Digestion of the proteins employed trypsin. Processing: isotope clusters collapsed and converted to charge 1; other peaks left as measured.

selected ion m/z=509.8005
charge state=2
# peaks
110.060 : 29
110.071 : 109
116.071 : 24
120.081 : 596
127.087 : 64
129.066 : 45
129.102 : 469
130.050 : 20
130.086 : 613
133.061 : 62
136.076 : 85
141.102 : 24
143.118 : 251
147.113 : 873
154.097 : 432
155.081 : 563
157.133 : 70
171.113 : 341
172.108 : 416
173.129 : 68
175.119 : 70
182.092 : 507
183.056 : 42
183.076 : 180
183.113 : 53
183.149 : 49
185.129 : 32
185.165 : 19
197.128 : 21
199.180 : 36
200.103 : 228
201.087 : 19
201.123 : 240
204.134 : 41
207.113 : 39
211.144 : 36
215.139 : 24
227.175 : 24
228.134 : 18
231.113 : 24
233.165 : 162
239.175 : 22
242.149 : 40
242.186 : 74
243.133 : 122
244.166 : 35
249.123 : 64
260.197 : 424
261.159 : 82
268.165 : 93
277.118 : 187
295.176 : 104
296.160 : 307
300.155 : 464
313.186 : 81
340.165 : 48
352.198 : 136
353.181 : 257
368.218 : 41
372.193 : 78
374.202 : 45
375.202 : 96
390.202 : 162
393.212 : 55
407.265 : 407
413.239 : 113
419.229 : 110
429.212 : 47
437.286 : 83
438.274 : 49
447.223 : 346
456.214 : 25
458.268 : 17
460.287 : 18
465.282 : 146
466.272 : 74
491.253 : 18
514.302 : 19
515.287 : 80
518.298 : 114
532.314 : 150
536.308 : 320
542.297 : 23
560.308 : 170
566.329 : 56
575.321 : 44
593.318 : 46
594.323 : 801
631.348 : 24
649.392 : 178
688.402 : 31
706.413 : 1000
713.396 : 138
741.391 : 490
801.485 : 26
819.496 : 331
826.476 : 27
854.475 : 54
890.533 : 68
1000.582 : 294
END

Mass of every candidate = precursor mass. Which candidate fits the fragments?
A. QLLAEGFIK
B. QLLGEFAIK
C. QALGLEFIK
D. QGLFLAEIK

C, i.e. QALGLEFIK.

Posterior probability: 99%
Ions assigned:
706.413  y6
147.113  y1
594.323  b6-H2O
130.086  y1-NH3
120.081  immonium F
182.092  b2-H2O
741.391  b7-H2O
129.102  y1-H2O
300.155  GLE internal
260.197  y2
172.108  a2
407.265  y3
447.223  GLEF internal
171.113  LG internal
819.496  y7
536.308  y4
296.160  b3-NH3
353.181  b4-NH3
143.118  LG-CO internal
200.103  b2
277.118  EF internal
183.076  b2-NH3
649.392  y5
233.165  FI-CO internal
390.202  LEF internal
465.282  b5-H2O
352.198  b4-H2O
243.133  LE internal
518.298  y4-H2O
413.239  LGLE internal
295.176  b3-H2O
261.159  FI internal
313.186  b3
372.193  LEF-H2O internal
242.186  y2-H2O
157.133  AL-CO internal
890.533  y8
249.123  EF-CO internal
854.475  b8-H2O
242.149  ALG internal
185.129  AL internal
688.402  y6-H2O
801.485  y7-H2O
215.139  LE-CO internal